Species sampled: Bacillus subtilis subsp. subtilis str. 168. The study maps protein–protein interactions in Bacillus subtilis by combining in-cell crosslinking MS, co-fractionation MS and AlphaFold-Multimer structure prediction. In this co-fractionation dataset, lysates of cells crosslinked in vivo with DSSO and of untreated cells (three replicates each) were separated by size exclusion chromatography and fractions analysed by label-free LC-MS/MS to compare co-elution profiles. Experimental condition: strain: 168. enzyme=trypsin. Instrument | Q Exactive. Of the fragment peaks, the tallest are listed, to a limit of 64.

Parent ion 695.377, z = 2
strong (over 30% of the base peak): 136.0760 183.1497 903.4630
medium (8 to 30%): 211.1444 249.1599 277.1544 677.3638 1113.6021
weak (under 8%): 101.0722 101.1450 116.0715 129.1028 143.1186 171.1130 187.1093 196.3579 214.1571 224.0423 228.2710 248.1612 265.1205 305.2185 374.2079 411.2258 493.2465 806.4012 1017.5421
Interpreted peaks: immonium Q (101.07), y1-H2O (129.10), immonium Y (136.08), internal-PL-CO (183.15), internal-PL (211.14), a2 (249.16), b2 (277.15), b3 (374.21), internal-LPEA (411.23), y4 (493.25), y6 (677.36), y7 (806.40), y8 (903.46), y10 (1113.60)
Likeliest peptide: LYPLPEALSQMK, probability 99%
PTMs: none; Chemical formula: C64H104N14O18S; Intensity explained: 89%; Cleavages seen: 6 of 11; Protein match: Uncharacterized HTH-type transcriptional regulator YusT (yusT, O32186); Taxon: Bacillus subtilis; Residues whose order the peaks leave open: L1-Y2, A7-L8, S9-K12